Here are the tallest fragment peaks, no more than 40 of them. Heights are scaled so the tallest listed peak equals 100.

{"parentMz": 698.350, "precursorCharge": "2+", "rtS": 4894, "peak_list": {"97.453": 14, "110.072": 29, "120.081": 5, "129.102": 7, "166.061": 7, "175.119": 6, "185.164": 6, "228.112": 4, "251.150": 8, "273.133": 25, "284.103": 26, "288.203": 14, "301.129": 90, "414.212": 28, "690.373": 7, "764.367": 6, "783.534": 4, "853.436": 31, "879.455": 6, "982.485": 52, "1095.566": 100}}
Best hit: YHLEYVSSELR (prob. 99%)
Theoretical neutral mass: 1394.6830 Da
Bond coverage: 6 of 10
Order taken from the database: Y1-H2, V6-E9
Annotation: {"175.119": "y1", "288.203": "y2", "690.373": "y6", "853.436": "y7", "982.485": "y8", "1095.566": "y9", "301.129": "b2", "414.212": "b3", "273.133": "a2", "251.150": "internal HL", "110.072": "imm H"}

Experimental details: Proteolysis was carried out with trypsin. The instrument used was Q Exactive Plus.